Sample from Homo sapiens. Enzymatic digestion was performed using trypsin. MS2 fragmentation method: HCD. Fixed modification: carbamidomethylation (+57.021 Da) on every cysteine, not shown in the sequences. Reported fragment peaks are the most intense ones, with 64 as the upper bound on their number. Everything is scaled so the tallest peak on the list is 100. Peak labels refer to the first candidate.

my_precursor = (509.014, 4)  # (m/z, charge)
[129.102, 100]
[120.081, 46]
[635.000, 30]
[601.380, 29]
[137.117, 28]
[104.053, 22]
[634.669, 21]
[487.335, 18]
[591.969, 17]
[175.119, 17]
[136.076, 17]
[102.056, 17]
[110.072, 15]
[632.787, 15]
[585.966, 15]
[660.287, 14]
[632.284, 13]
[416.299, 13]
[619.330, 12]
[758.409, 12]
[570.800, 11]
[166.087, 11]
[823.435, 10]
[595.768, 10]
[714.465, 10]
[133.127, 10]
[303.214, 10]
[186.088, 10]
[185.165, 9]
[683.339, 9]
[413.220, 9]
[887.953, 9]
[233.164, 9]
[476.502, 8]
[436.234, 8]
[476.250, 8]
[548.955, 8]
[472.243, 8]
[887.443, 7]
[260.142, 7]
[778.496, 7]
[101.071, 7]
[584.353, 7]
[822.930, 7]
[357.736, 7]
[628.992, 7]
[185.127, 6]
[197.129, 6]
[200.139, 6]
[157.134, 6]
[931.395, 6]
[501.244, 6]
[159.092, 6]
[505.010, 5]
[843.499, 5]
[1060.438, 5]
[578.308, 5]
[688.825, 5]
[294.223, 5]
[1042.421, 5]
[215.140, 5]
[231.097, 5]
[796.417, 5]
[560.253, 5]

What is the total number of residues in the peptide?
Number of residues: 17.

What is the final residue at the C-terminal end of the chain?
Arginine, i.e. R.

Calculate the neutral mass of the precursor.
It comes to 2032.027 Da, via (m/z − 1.00728) × 4.

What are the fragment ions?
635.00 [y16+++ isotope], 601.38 [y5], 104.05 [imm M], 634.67 [y16+++], 487.34 [y4], 591.97 [y15+++], 175.12 [y1], 102.06 [imm E], 660.29 [b11++], 416.30 [y3], 758.41 [y13++], 823.44 [y14++ isotope], 595.77 [b10++], 714.47 [y6], 303.21 [y2], 887.95 [y15++ isotope], 476.50 [y16++++ isotope], 476.25 [y16++++], 548.96 [y14+++], 887.44 [y15++], 260.14 [b2], 101.07 [imm Q], 584.35 [y5-NH3], 822.93 [y14++], 357.74 [y6++], 200.14 [y3-NH3++], 843.50 [y7], 560.25 [b9++]

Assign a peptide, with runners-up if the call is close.
MKEEMDRAQAELNALKR
Reliability: very strong